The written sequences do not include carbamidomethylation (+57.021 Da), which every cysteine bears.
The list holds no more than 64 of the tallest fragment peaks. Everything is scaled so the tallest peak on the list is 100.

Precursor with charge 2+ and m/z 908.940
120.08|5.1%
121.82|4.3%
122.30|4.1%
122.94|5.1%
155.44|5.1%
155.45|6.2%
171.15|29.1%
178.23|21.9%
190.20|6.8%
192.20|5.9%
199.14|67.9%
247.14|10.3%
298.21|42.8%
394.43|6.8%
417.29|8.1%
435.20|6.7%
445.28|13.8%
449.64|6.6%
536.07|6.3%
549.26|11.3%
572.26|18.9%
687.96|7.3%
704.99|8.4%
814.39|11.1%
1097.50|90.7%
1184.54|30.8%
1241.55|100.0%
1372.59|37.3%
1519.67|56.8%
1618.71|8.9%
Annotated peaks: 435.20 is y3 +CQK, 572.26 is y4 +H, 814.39 is y6 +LE, 1097.50 is y9 +PAD, 549.26 is y9^2, 1184.54 is y10 +S, 1241.55 is y11 +G, 1372.59 is y12 +M, 1519.67 is y13 +F, 199.14 is b2 +VV, 298.21 is b3 +V, 445.28 is b4 +F, 171.15 is a2, 417.29 is a4, 247.14 is int. VF, 120.08 is Imm-F
Candidate: VVVFMGSPADLEHCQK (confident, 99%)
Modified residues: only the fixed ones; Monoisotopic mass: 1815.8648 Da; Matched intensity: 84%; Backbone bonds with an ion: 9 of 15; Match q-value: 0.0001; Source protein: Multifunctional protein ADE2 (LOC113494584, A0A7E5VKG6); Location: 269-284; Precursor neutral mass: 1815.865 Da; Residues the ladder does not order: P8-D10, L11-E12, C14-K16

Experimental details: Organisms in this study: Spodoptera frugiperda and Trichoplusia ni. Experimental condition: strain: High Five; material: cells; extract: tryptic peptides, high pH reversed-phase prefractionated; method: MaxQuant Andromeda peak list, HCD FTMS. The protease here was trypsin. Fragment peaks have been charge-reduced to 1+ wherever their charge could be determined.